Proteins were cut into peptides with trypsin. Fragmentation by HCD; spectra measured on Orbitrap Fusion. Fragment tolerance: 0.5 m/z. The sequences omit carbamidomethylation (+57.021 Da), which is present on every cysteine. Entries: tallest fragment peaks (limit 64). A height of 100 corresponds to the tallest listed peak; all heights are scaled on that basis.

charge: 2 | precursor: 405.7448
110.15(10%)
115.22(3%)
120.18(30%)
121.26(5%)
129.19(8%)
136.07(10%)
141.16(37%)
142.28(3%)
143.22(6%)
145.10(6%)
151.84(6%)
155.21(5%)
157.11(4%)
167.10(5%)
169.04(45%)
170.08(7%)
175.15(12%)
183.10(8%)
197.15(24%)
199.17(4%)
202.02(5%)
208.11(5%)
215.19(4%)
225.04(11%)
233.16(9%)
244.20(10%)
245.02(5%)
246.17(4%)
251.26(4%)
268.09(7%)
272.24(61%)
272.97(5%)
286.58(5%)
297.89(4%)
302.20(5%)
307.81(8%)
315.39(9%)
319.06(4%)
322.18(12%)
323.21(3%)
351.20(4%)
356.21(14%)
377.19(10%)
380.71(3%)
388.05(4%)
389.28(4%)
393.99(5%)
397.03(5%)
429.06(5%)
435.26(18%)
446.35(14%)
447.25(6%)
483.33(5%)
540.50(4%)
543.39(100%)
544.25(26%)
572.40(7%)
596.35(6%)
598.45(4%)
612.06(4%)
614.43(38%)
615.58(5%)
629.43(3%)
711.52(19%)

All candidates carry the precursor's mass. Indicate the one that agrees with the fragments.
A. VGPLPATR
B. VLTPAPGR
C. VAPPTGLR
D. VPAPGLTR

Answer D: VPAPGLTR. Matched b and y ion counts: 4 for A, 4 for B, 7 for C and 11 for D.

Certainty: 99%
What each peak is:
175.15	y1+
389.28	y3+
446.35	y4+
543.39	y5+
272.24	y5++
614.43	y6+
307.81	y6++
711.52	y7+
356.21	y7++
197.15	b2+
596.35	y6-H2O+
169.04	a2+
544.25	y5+ M+1
615.58	y6+ M+1